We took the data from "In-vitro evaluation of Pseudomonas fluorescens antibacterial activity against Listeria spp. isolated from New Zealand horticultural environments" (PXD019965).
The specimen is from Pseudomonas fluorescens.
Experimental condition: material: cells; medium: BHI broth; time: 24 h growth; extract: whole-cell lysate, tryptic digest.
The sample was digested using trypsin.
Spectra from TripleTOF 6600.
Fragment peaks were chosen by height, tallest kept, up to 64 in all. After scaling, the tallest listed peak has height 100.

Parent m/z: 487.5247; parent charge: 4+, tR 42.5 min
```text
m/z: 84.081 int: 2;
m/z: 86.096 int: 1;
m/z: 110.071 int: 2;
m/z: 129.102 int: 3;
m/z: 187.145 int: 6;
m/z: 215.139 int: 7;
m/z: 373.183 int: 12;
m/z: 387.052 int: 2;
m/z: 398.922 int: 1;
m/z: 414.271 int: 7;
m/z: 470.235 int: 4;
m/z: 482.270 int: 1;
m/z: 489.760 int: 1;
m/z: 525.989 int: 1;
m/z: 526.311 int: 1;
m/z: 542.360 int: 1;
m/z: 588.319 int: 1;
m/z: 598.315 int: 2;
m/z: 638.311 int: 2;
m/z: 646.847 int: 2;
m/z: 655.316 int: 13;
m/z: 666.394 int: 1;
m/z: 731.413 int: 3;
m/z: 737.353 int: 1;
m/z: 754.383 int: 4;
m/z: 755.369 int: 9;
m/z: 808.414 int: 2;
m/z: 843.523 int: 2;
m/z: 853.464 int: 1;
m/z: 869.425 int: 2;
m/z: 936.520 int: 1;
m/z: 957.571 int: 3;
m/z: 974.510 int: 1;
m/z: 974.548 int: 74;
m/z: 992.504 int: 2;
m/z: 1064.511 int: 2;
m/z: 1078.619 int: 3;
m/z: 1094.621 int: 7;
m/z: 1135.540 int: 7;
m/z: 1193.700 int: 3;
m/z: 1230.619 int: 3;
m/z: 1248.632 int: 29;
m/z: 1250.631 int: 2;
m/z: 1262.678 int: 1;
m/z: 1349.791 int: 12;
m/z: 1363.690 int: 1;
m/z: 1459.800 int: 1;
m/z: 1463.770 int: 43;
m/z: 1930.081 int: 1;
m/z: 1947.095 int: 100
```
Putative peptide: RTDPQGVVHNSTLKPIGK
Estimated probability: 0.99
Formula: C84H143N27O26
Calculated monoisotopic mass: 1946.0698 Da
Precursor mass error: -0.0 ppm
Backbone bonds with an ion: 10 of 17
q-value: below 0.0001
From protein: Enoyl-[acyl-carrier-protein] reductase [NADH] (fabV, A0A5E6MHE6)
Organism: Pseudomonas fluorescens
Precursor neutral mass: 1946.070 Da
Order not fixed by the main ion series: R1-D3, S11-L13, P15-K18
Ion assignments: 655.316 -> b6; 1349.791 -> y13; 373.183 -> b3; 1094.621 -> y10; 414.271 -> y4; 754.383 -> b7; 470.235 -> b4; 1193.700 -> y11; 957.571 -> y9; 129.102 -> y1-H2O; 638.311 -> b12-NH3^2; 110.071 -> Imm-H; 843.523 -> y8; 84.081 -> Imm-K-NH3; 542.360 -> y5; 737.353 -> b7-NH3; 86.096 -> Imm-L/I; 666.394 -> y13-H2O^2